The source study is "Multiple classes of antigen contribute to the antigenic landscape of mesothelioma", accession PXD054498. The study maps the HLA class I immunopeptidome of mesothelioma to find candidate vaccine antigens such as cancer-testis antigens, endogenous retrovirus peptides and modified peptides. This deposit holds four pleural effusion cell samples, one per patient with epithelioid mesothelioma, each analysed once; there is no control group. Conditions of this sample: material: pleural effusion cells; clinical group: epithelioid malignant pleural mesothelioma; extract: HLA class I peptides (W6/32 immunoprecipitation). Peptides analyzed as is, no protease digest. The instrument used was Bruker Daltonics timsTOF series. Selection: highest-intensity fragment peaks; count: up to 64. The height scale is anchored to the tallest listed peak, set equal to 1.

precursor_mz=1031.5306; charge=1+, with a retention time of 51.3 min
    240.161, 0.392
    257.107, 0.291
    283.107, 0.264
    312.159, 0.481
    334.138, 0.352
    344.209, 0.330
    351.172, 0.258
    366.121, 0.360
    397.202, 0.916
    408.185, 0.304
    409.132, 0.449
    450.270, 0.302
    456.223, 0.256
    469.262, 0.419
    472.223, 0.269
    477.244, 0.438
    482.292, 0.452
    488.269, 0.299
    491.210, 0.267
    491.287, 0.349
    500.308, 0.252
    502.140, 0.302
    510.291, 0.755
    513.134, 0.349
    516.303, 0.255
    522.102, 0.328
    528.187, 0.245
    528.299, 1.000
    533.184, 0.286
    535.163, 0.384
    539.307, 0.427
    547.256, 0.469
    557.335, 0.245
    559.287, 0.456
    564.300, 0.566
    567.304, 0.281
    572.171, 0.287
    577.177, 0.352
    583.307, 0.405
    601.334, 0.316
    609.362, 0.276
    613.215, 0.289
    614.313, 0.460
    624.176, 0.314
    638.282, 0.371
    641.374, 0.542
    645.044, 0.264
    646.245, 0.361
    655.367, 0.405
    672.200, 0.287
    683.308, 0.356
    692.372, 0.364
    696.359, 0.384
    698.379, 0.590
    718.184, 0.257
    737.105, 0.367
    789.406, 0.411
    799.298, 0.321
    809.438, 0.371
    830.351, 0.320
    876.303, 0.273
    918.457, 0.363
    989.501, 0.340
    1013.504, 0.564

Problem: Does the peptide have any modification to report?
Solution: No, none to report.

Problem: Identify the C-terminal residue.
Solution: Tryptophan, written W.

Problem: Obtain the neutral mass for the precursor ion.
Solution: 1030.523 Da = 1 × (m/z − 1.00728).

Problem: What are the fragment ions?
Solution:
ion	m/z
b5	528.299
b4-H2O	397.202
b5-H2O	510.291
prec-H2O	1013.504
b6	641.374
y7	789.406
b8-H2O	809.438
y8	918.457
y2	334.138
a5	500.308

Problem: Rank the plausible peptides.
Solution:
* LEATIIGEW - 99%

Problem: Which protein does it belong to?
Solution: Dipeptidyl peptidase 2 (DPP7, Q9UHL4), residues 464 to 472.

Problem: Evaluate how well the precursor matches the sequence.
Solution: Computed m/z 1031.5408, giving -9.9 ppm error.

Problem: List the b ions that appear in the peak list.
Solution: b5 and b6.

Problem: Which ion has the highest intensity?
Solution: At m/z 528.299 the ion is b5, which denotes the first 5 residues (LEATI), charge 1+.